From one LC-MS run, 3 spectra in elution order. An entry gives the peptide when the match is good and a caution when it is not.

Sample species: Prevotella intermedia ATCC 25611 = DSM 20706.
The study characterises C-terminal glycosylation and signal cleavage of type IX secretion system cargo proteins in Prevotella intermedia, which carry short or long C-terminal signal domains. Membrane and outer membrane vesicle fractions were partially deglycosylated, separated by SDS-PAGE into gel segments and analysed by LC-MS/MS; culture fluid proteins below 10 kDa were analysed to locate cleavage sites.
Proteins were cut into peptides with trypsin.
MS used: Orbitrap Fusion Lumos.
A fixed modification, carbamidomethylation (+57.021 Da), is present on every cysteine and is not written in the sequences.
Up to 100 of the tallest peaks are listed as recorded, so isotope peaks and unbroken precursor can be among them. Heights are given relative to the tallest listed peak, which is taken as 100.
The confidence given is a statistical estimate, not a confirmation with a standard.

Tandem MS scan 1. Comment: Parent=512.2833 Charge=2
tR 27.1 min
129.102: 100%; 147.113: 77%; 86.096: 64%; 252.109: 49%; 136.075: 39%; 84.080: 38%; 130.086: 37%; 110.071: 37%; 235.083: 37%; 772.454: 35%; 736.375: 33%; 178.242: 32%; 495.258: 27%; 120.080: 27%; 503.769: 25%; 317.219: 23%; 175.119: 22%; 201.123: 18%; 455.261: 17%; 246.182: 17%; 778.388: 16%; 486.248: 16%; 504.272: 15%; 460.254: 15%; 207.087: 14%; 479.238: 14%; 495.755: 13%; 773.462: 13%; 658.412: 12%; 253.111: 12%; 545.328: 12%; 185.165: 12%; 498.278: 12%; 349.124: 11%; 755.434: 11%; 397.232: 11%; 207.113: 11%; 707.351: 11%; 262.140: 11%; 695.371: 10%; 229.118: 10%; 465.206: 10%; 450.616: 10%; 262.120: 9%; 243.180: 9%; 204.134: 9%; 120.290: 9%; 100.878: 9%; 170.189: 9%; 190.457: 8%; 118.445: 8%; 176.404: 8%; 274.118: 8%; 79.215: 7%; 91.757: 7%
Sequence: NHNILDAVK 0.99
Error: +1.1 ppm; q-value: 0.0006; Organism: Prevotella intermedia; Observed mass: 1022.552 Da
What each peak is:
  147.113 y1
  246.182 y2
  317.219 y3
  545.328 y5
  658.412 y6
  772.454 y7
  455.261 y8^2
  252.109 b2
  479.238 b4
  707.351 b6
  778.388 b7
  129.102 y1-H2O
  130.086 y1-NH3
  755.434 y7-NH3
  235.083 b2-NH3
  349.124 b3-NH3
  503.769 parent-NH3^2
  201.123 LD-CO internal
  229.118 LD internal
  84.080 K-NH3 immonium
  86.096 L/I immonium
  110.071 H immonium
  253.111 b2+i
  504.272 parent-NH3^2+i
  773.462 y7+i

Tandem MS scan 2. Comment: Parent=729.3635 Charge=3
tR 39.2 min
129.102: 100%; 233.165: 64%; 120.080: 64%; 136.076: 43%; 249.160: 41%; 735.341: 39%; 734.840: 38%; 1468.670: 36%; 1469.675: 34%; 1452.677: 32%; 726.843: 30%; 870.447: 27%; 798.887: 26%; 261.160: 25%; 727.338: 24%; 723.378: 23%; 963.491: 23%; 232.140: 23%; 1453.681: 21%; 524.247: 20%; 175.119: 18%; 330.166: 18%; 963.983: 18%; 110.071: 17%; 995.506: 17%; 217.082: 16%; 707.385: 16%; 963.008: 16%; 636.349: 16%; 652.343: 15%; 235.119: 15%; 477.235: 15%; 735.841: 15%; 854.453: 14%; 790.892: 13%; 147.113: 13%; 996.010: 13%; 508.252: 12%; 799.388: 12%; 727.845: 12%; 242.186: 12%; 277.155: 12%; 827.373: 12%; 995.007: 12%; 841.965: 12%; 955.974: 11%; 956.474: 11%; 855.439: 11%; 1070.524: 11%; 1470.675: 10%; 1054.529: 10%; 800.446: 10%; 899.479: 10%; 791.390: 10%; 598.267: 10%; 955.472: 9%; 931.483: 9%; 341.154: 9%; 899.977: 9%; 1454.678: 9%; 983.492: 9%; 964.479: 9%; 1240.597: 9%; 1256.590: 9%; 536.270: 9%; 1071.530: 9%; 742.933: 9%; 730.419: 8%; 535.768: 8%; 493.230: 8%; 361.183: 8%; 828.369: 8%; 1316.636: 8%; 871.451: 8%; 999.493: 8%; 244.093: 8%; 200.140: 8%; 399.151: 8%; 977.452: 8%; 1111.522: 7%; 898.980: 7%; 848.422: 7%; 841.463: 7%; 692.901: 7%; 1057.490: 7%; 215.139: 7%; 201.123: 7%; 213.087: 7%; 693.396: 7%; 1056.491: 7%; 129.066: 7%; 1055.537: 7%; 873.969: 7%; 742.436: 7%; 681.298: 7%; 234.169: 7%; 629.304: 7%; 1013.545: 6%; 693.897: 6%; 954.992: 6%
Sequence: not identified
Observed mass: 2185.069 Da

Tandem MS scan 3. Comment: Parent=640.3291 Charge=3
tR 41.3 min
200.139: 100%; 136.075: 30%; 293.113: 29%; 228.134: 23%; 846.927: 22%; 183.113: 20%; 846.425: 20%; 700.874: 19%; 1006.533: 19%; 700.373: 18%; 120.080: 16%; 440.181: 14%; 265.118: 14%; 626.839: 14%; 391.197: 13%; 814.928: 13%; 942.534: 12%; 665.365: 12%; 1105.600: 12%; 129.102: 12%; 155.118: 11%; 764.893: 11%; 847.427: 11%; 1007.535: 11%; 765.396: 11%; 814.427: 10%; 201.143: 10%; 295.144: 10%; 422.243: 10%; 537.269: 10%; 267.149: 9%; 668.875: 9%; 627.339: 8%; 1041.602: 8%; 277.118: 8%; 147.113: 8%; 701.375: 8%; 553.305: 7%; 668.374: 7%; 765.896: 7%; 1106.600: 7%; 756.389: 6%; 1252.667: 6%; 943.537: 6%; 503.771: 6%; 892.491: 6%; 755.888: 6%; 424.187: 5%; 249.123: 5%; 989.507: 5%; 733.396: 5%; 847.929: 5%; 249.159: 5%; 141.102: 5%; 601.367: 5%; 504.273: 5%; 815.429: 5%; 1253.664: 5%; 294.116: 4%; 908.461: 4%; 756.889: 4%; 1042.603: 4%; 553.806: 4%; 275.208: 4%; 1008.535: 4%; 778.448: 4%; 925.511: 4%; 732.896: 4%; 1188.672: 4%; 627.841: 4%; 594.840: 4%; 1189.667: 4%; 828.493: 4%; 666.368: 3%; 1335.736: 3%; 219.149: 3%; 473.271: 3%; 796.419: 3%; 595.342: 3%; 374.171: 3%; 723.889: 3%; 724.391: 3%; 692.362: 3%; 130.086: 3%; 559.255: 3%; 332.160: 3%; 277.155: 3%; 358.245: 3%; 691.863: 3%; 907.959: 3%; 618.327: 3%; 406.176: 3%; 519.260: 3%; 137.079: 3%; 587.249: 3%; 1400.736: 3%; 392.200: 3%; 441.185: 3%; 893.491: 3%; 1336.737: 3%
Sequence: unknown
Observed mass: 1917.965 Da